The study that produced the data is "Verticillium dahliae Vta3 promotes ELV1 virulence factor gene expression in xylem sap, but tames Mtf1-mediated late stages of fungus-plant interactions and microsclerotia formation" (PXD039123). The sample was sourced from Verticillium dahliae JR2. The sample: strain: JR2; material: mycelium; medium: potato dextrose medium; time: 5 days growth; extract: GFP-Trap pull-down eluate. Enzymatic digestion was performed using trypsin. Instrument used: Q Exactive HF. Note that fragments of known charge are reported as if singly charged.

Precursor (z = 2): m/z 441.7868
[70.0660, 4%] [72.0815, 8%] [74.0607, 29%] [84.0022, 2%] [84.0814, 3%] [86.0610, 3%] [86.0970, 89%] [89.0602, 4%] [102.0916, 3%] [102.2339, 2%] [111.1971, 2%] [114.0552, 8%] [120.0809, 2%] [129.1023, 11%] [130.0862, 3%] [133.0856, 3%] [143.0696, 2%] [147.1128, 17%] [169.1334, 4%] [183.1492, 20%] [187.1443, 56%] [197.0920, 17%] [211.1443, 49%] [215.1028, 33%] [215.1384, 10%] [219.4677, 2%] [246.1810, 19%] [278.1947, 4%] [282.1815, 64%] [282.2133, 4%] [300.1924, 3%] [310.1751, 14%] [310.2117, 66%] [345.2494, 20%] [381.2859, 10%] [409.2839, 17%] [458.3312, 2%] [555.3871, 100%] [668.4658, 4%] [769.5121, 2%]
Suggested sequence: [+42.0106]-ATIPIVVK [99%]
Modifications: acetylation on the N-terminus | Molecular formula: C42H75N9O11 | Calculated mass: 881.5586 Da | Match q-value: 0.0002 | Observed mass: 881.559 Da
Marked peaks: 147.11 -> y1 +K, 246.18 -> y2 +V, 345.25 -> y3 +V, 458.33 -> y4 +I, 555.39 -> y5 +P, 278.19 -> y5++, 668.47 -> y6 +I, 769.51 -> y7 +T, 114.06 -> b1 +[+42.0106]-A, 215.10 -> b2 +T, 129.10 -> y1-H2O, 130.09 -> y1-NH3, 197.09 -> b2-H2O, 310.18 -> b3-H2O, 86.06 -> a1, 300.19 -> a3, 183.15 -> int(IP-CO), 187.14 -> int(TI-CO), 211.14 -> int(IP), 215.14 -> int(TI), 310.21 -> int(PIV), 409.28 -> int(PIVV), 70.07 -> imm. P, 72.08 -> imm. V, 74.06 -> imm. T, 84.08 -> imm. K-NH3, 86.10 -> imm. L/I